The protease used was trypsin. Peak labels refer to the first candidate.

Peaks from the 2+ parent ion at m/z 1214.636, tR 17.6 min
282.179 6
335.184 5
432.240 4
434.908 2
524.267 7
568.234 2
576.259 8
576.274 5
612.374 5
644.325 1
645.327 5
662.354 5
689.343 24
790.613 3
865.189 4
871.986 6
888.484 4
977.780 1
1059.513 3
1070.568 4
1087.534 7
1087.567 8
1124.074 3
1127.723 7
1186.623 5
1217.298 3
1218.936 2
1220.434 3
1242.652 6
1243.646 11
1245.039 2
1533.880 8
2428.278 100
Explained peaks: 432.240 is y4, 888.484 is y8, 1242.652 is y11, 576.259 is b5, 689.343 is b6, 1087.567 is b10, 1186.623 is b11, 662.354 is y12-H2O²⁺
Peptide: IADFELPSTIVPEQTIEIPSTK (confidence 60%)
Observed mass: 2427.257 Da